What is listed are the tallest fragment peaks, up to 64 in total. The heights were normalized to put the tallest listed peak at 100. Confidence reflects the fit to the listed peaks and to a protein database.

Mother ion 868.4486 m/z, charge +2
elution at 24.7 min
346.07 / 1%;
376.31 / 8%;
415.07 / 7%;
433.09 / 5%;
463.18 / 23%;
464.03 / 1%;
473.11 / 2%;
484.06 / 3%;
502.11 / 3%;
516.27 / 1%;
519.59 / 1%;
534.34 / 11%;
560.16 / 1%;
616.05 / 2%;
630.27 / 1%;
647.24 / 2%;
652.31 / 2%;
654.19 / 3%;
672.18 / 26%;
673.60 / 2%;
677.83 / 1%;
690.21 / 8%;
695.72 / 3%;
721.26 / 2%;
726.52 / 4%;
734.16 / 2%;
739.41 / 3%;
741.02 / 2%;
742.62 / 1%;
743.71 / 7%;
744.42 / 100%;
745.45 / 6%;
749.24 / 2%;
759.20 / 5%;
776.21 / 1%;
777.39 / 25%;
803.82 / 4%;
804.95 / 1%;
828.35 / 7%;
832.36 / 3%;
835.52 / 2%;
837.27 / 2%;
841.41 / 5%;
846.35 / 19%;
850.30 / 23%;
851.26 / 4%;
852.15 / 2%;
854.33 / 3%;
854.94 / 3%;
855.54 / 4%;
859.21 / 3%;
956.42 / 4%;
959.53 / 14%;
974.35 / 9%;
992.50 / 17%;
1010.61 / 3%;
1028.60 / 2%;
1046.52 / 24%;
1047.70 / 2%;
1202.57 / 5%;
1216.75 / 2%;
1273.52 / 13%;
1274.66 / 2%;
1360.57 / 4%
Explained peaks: y1 376.31 | y2 463.18 | y3 534.34 | y4 647.24 | y5 744.42 | y7 959.53 | y8 1046.52 | y9 1216.75 | y10^2+ 652.31 | y12^2+ 739.41 | y13^2+ 803.82 | b3 346.07 | b4 433.09 | b6 690.21 | b7 777.39 | b9 992.50 | b11 1202.57 | b12 1273.52 | b13 1360.57 | y5-H2O 726.52 | y6-NH3 855.54 | b4-H2O 415.07 | b5-H2O 502.11 | b6-H2O 672.18 | b7-H2O 759.20 | b8-H2O 846.35 | b9-H2O 974.35 | a7 749.24 | y2 iso1 464.03 | y5 iso1 745.45 | y8 iso1 1047.70 | b12 iso1 1274.66
Top candidate: (+42.01)-SESSSK(+42.01)SSQPLASK(+229.16) - 0.99
Modifications: acetylation on the N-terminus, acetylation on K6 and a TMT 6/10/11-plex tag on K14 | Elemental formula: C69[13C]4H123N18[15N]O29 | Mass error: -0.7 ppm | Explained intensity: 78% | Protein: High mobility group protein HMG-I/HMG-Y (HMGA1, P17096) | Residues: 2-15 | Measured neutral mass: 1734.883 Da | Residues the ladder does not order: S8-Q9

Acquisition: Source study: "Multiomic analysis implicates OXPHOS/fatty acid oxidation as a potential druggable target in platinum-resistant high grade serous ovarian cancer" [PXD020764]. Species sampled: Homo sapiens. Experimental condition: material: cells; health: high grade serous ovarian cancer; extract: acetyl-lysine peptide enrichment (acetylome); multiplexed conditions: cell line pairs (platinum-sensitive and resistant), carboplatin 8 h, 24 h or vehicle, plus bridge channel. The digesting enzyme was trypsin. Data were collected with CID fragmentation on Orbitrap Fusion. Fragments were measured at unit resolution, so match them within 0.5 m/z.